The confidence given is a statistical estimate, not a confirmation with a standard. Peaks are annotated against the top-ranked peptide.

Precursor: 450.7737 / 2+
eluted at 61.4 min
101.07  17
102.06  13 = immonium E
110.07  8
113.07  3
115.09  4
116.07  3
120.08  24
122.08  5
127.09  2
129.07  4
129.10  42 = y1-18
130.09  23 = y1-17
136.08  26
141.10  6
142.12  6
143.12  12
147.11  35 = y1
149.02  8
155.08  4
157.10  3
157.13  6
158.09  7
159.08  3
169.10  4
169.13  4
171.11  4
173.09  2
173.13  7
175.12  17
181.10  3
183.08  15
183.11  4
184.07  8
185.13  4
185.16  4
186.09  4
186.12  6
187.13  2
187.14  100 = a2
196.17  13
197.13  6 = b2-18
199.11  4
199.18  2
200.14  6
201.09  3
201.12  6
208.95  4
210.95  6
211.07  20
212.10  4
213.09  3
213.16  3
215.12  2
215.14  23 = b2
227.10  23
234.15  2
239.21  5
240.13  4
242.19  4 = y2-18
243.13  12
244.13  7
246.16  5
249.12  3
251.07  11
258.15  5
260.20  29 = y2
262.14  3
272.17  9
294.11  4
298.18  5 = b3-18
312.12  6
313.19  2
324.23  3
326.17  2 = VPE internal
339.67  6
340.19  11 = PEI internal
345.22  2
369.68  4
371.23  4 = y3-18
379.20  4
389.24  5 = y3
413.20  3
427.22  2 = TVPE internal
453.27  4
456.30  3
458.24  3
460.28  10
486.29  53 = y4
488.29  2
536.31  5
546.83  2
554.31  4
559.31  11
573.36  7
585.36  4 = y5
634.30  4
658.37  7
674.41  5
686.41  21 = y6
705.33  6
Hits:
1. TITVPEIK (99%)
Modifications: none | Molecular formula: C41H73N9O13 | Calculated monoisotopic mass: 899.5328 Da | Error: +0.1 ppm | Intensity explained: 43% | Cleavages seen: 6 of 7 | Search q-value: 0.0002 | Protein match: Large ribosomal subunit protein bL9c (D9Q98_002213, A0A9D4Z0I4) | Residues: 160-167 | Taxon: Chlorella vulgaris

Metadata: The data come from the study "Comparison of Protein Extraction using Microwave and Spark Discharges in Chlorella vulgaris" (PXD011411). Sample organism: Chlorella vulgaris. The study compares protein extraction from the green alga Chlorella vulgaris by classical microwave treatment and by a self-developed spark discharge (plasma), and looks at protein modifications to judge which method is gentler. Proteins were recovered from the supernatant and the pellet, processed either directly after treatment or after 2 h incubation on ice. Experimental condition: material: whole cells; treatment: spark discharge; extract: pellet; time: directly processed. Enzyme used for proteolysis: trypsin. MS/MS on Q Exactive, fragmentation by HCD.